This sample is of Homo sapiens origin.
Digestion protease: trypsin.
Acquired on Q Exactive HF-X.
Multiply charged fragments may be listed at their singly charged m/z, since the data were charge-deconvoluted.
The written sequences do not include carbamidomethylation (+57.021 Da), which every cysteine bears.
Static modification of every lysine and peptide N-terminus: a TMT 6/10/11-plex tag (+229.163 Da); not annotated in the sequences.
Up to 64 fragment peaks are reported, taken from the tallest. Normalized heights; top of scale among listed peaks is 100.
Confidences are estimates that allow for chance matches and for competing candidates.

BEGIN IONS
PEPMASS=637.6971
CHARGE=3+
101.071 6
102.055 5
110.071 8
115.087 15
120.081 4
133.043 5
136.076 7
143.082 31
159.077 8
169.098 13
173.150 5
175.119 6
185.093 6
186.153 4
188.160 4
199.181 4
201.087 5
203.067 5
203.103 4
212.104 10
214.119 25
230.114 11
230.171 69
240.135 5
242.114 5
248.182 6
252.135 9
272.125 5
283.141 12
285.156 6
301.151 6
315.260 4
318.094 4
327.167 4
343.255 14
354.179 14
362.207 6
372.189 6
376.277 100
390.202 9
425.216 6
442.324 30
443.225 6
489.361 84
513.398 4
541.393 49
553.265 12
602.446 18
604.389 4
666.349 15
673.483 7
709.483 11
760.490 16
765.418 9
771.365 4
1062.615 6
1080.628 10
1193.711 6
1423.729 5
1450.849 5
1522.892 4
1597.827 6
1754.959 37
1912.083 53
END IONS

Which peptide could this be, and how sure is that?
CYIVATVDRDLK
Match probability: 99%
Runners-up: none close

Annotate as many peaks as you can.
133.043 immonium C(cam)
136.076 immonium Y
230.171 intact tag
362.207 a1
376.277 y1
390.202 b1
489.361 y2
553.265 b2
604.389 y3
666.349 b3
760.490 y4
765.418 b4